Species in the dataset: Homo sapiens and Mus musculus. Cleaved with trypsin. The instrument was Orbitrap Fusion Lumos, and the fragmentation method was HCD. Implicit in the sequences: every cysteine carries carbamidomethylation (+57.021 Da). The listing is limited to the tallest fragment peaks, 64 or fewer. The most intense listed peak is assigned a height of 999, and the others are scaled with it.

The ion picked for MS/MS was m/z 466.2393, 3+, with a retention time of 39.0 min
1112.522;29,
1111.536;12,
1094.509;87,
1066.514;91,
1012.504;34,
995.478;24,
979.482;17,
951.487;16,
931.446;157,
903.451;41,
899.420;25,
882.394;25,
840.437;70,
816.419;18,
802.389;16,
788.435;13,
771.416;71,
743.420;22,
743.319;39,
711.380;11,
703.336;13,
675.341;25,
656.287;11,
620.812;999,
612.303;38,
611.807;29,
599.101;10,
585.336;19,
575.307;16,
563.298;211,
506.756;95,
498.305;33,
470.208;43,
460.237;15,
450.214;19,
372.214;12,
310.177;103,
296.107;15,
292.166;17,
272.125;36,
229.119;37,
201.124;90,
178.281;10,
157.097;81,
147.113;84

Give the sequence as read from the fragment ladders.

Taking the precursor at m/z 466.2393 with its charge of 3+, we get a neutral mass of 1395.696 Da.

In the y series, reading runs from the C-terminus and begins at water plus a proton (19.018):
y1 147.113: +128.095 = K
y2 310.177: +163.064 = Y
y3 470.208: +160.031 = C(+57.02)
y4 656.287: +186.079 = W
y5 743.319: +87.032 = S
y6 899.420: +156.101 = R
y7 1012.504: +113.084 = L/I
Subtracting the last y ion from MH+: 384.20 = a stretch that the mass alone does not identify

Series: b; read from: N-terminus; start: a proton (1.007):
b(n) 157.097: +156.090 = a gap that could be R, or G + V
b(n) 272.125: +115.028 = D

b 272.125 plus y 1012.504 differs from the neutral mass plus two protons by 113.08 = L/I

From these steps alone: [156.090 Da]DLLRSWCYK. I and L are not distinguished.

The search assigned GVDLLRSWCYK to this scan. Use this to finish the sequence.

156.090: GV, 156.090 by calculation
Peptide mass: 1395.697 Da (calculated).

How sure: 99%
Identified fragments: 620.812 -> y9^2+, 563.298 -> y8^2+, 310.177 -> y2, 506.756 -> y7^2+, 201.124 -> internal-DL-28, 147.113 -> y1, 157.097 -> b2, 470.208 -> y3, 743.319 -> y5, 612.303 -> y9-17^2+, 229.119 -> internal-DL, 272.125 -> b3, 1012.504 -> y7, 498.305 -> internal-DLLR, 611.807 -> y9-18^2+, 882.394 -> y6-17, 899.420 -> y6, 995.478 -> y7-17, 450.214 -> y6^2+, 292.166 -> y2-18, 460.237 -> prec-18^3+, 656.287 -> y4